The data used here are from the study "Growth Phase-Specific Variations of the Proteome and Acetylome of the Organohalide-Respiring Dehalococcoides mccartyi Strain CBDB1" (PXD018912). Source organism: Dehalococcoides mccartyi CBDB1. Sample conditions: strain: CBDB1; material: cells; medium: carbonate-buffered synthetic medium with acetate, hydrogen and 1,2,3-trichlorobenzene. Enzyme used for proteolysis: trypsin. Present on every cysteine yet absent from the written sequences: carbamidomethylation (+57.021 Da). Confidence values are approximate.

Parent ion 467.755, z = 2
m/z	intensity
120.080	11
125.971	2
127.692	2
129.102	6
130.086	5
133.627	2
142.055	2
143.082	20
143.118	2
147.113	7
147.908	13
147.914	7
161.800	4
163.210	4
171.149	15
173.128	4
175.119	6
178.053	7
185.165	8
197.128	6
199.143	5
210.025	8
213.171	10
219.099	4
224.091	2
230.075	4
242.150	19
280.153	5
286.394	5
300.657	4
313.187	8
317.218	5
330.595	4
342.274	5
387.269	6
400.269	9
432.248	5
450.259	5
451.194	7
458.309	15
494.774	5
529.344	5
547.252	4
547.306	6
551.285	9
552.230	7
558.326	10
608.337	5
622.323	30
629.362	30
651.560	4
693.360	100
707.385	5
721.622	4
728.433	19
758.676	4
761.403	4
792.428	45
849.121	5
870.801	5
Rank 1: (+43.01)-VVAAM(+15.99)SGLK - likely
Labelled peaks: 693.360 -> y(7), 792.428 -> y(8), 622.323 -> y(6), 629.362 -> y(7)-CH4SO, 143.082 -> b(1), 242.150 -> b(2), 728.433 -> y(8)-CH4SO, 558.326 -> y(6)-CH4SO, 551.285 -> y(5), 313.187 -> b(3), 147.113 -> y(1), 129.102 -> y(1)-H2O, 130.086 -> y(1)-NH3, 317.218 -> y(3)